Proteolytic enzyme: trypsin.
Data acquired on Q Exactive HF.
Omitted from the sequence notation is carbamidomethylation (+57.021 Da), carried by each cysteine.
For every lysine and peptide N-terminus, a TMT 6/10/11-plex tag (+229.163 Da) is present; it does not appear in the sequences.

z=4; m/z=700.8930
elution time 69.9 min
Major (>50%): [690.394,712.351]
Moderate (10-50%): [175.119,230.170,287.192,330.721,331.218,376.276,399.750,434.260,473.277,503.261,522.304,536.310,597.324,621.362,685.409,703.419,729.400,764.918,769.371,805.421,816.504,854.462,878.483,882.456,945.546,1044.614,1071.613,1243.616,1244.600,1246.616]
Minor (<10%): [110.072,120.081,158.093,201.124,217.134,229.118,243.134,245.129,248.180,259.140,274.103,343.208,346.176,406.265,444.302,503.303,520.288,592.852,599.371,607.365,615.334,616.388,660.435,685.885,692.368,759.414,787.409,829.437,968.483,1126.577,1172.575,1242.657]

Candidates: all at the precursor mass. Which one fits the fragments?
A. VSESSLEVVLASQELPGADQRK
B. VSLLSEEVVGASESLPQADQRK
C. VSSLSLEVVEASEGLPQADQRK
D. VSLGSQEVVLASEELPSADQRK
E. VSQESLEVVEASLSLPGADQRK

Candidate C. Totals of matched b and y ions: 6 for A, 7 for B, 17 for C, 3 for D and 3 for E.

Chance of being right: 99%
Fragment ions: 376.276 = y1; 660.435 = y3; 330.721 = y3²⁺; 1071.613 = y7; 536.310 = y7²⁺; 592.852 = y8²⁺; 621.362 = y9²⁺; 685.885 = y10²⁺; 729.400 = y11²⁺; 764.918 = y12²⁺; 829.437 = y13²⁺; 503.303 = b3; 616.388 = b4; 703.419 = b5; 816.504 = b6; 945.546 = b7; 1044.614 = b8; 685.409 = b5-H2O; 274.103 = internal SEG; 230.170 = whole tag